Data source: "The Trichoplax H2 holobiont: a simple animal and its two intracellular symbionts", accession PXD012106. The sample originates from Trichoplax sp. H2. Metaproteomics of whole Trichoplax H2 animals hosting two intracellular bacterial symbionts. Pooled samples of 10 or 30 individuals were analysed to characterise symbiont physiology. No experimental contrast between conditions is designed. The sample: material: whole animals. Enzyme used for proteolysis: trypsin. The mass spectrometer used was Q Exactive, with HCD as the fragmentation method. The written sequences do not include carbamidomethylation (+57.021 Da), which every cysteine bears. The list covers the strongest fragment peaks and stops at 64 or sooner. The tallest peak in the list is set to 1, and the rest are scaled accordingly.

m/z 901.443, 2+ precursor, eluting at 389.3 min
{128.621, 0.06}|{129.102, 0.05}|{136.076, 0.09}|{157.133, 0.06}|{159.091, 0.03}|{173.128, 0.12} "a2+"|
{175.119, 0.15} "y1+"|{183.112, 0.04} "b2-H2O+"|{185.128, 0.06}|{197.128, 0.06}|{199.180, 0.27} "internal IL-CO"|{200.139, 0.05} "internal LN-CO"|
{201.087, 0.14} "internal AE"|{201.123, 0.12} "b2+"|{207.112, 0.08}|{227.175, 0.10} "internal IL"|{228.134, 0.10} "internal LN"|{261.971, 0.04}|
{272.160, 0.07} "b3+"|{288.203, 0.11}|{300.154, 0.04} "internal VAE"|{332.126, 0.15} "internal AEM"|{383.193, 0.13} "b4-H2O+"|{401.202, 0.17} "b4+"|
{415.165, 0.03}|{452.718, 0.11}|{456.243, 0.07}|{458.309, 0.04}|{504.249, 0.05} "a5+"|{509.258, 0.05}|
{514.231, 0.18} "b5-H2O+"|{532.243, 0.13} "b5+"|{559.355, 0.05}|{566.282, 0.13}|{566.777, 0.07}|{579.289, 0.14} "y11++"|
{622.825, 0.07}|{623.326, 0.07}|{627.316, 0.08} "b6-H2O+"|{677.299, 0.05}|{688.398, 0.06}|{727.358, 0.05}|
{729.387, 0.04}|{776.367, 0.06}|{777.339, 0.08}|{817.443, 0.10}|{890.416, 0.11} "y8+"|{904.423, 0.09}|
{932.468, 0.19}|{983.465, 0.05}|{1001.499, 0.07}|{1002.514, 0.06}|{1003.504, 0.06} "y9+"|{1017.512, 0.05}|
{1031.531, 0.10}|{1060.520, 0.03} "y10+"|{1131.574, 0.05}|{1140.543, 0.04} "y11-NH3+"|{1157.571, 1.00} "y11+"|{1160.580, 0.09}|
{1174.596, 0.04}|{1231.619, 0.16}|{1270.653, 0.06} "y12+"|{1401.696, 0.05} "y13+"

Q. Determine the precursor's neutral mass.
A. Multiplying (m/z − 1.00728) by 2 gives a neutral mass of 1800.871 Da.

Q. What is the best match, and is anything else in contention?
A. TVAEMIPGILNQMGGDR
Estimated confidence: 90%

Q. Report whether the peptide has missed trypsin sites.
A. Missed sites: 0.

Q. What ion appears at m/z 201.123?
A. The peak at m/z 201.123 comes from b2+, that is, the first 2 residues (TV), charge 1+.

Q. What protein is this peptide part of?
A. Transcription factor BTF3 (TRIADDRAFT_64133, B3S3N5, Trichoplax adhaerens), residues 96 to 112.